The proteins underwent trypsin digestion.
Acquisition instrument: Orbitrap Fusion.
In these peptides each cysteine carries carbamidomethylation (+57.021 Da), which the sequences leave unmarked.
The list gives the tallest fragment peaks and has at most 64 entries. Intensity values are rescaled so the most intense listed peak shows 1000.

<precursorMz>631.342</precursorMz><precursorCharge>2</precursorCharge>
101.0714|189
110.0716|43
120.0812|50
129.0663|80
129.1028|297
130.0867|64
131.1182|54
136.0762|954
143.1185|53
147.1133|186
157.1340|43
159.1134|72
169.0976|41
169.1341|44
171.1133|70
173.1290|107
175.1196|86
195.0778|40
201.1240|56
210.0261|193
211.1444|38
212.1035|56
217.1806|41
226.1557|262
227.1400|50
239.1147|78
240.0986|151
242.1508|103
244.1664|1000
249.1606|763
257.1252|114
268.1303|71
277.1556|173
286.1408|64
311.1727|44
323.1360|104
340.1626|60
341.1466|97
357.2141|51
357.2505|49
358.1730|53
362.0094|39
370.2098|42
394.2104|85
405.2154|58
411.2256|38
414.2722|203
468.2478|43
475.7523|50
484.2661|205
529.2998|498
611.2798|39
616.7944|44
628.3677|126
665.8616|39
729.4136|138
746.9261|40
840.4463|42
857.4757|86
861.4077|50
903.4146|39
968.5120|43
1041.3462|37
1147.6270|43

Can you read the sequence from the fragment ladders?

The 2+ precursor at m/z 631.342 corresponds to a neutral mass of 1260.669 Da.

y series, C-terminal end first, starting from the mass of water plus a proton (19.018):
y1 147.1133: +128.0955 = K
y2 244.1664: +97.0531 = P
y3 357.2505: +113.0841 = L/I
y4 414.2722: +57.0217 = G
y5 529.2998: +115.0276 = a gap consistent with D
y6 628.3677: +99.0679 = V
y7 729.4136: +101.0459 = T
y8 857.4757: +128.0621 = Q
From the last y ion up to MH+: 404.20 = a gap, not read here

Beginning at a proton (1.007), read the b ions from the N-terminus:
b2 277.1556: +276.1483 = a gap (could be L/I + Y, in either order)
b3 405.2154: +128.0598 = Q

Partial sequence: <276.1483>QQTV<115.0276>GLPK. L is written for L/I.

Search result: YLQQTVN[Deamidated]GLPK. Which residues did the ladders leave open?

YL weighs 276.147, for the gap of 276.1483.
N[Deamidated] weighs 115.027, for the gap of 115.0276.
Whole peptide: calculated 1260.671 Da, measured 1260.669.

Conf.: near certain, 99%
Fragment assignments: 101.0714 is Imm-Q, 129.1028 is y1-H2O, 130.0867 is y1-NH3, 136.0762 is Imm-Y, 143.1185 is int GL-CO, 147.1133 is y1, 171.1133 is int GL, 173.1290 is int TV-CO, 201.1240 is int TV, 211.1444 is int LP, 226.1557 is y2-H2O, 227.1400 is y2-NH3, 242.1508 is int LQ, 244.1664 is y2, 249.1606 is a2, 257.1252 is int QQ, 277.1556 is b2, 286.1408 is int N[Deamidated]GL, 340.1626 is int QQT-H2O, 357.2505 is y3, 358.1730 is int QQT, 370.2098 is int LQQ, 405.2154 is b3, 414.2722 is y4, 484.2661 is y9-H2O 2+, 529.2998 is y5, 628.3677 is y6, 729.4136 is y7, 840.4463 is y8-NH3, 857.4757 is y8, 968.5120 is y9-NH3